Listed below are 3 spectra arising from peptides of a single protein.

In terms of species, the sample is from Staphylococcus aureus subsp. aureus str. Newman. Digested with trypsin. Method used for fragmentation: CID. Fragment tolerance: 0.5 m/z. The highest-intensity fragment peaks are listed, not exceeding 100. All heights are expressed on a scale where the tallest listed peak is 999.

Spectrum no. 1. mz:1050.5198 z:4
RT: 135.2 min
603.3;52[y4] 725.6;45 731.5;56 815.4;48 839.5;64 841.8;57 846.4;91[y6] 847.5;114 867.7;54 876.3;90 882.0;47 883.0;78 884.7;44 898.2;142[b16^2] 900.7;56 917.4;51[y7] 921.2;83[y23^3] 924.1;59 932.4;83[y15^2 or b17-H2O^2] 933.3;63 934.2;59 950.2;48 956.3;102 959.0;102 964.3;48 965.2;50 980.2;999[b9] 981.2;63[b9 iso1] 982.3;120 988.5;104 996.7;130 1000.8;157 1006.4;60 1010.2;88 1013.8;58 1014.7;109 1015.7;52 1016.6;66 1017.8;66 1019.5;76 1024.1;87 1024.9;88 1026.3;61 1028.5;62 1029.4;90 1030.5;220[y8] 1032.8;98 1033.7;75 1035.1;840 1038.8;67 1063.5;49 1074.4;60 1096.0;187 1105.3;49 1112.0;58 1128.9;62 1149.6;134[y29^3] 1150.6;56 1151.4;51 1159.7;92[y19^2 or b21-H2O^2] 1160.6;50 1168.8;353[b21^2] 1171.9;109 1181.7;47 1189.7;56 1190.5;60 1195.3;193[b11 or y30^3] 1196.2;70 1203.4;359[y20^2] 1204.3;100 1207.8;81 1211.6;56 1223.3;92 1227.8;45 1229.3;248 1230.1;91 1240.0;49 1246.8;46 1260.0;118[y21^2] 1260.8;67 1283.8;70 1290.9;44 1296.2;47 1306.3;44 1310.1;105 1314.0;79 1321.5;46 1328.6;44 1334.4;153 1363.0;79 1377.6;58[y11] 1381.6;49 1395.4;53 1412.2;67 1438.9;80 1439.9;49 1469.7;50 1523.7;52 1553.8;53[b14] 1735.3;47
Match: VTNSITHNISQNEDKISQVVQWSNVAM[Oxidation]EIADKWQNR (confidence 0.98)

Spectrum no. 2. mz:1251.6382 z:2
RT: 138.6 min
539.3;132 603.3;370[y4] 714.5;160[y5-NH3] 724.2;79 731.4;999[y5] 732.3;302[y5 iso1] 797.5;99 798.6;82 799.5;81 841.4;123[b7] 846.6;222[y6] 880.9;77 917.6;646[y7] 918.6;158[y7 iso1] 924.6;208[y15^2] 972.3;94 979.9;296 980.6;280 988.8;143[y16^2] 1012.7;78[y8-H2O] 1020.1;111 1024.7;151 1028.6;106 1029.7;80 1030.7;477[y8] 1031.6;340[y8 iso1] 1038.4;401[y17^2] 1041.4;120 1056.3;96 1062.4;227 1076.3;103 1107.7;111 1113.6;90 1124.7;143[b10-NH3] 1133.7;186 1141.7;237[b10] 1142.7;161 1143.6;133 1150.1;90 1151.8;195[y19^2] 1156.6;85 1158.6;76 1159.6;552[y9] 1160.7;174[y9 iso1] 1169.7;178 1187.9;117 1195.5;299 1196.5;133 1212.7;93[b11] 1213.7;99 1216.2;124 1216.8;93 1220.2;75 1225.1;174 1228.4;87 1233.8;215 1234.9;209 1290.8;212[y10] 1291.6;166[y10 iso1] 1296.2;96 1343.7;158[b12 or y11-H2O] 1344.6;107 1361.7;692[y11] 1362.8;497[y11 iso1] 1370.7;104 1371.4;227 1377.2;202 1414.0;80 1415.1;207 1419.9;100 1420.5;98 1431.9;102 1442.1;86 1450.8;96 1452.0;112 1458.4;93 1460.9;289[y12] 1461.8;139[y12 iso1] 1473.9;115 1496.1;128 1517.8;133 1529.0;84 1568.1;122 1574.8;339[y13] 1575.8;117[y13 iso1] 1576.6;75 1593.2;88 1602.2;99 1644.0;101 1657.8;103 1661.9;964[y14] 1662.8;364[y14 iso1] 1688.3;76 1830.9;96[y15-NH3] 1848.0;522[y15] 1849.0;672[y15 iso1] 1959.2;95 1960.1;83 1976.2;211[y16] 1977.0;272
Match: ISQVVQWSNVAMEIADKWQNR (confidence 0.99)

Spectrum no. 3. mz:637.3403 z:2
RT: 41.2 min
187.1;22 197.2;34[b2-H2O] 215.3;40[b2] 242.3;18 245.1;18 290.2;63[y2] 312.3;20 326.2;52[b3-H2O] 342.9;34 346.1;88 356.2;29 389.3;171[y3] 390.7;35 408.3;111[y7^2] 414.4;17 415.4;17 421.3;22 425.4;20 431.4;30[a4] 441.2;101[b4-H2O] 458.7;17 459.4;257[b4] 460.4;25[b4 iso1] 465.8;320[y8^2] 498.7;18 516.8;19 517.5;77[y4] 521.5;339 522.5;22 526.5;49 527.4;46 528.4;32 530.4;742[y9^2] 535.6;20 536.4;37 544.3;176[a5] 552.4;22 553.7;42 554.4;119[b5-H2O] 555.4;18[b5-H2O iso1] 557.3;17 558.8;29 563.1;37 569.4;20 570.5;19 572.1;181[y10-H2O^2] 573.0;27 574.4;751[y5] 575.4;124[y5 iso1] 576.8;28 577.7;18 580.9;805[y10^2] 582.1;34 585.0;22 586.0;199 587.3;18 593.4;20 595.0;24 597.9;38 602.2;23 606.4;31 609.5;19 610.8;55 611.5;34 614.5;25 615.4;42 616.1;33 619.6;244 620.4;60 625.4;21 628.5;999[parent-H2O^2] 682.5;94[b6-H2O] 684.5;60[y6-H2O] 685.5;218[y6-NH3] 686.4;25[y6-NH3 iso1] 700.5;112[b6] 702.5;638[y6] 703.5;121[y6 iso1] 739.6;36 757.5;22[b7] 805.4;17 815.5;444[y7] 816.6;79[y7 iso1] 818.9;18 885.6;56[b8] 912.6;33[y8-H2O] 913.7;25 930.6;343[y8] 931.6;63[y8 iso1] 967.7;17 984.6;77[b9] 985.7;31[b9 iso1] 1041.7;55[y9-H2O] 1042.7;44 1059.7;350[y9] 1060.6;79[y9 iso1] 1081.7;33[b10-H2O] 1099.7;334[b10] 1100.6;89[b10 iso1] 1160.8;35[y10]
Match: LTEDIQGKVDR (confidence 0.99)

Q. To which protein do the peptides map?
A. UPF0478 protein SAV1739 (SAV1739, Q99TC5).

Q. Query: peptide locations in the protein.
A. LTEDIQGKVDR (65-75), VTNSITHNISQNEDKISQVVQWSNVAMEIADKWQNR (100-135), ISQVVQWSNVAMEIADKWQNR (115-135).

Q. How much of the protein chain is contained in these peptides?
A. Of 163 residues, they cover 47 (29%).